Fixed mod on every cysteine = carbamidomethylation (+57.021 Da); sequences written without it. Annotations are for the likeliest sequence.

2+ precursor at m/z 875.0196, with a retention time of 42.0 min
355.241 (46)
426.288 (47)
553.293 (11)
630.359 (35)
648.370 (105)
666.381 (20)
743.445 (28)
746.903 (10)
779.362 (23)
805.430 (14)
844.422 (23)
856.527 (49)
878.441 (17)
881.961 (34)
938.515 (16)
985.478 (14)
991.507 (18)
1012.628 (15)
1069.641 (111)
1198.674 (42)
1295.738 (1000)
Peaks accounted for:
  630.359 y5
  743.445 y6
  856.527 y7
  1069.641 y10
  1198.674 y11
  1295.738 y12
  648.370 y12^2
ID: LVAGLPEGGVLLLENVR
Conf.: 0.90
Next best: none found
Mods: none
Chemical formula: C79H137N21O23
Calculated mass: 1748.0196 Da
Mass error: +2.9 ppm
Intensity explained: 82%
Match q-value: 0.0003
Residues the ladder does not order: L1-L5, G8-V10, L13-R17

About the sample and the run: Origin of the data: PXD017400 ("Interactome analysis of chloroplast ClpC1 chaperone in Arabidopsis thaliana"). Sampled organism(s): Arabidopsis thaliana. Recorded for this sample: material: rosette leaf, StrepTactin affinity eluate. The proteins had been digested by trypsin. MS used: Q Exactive.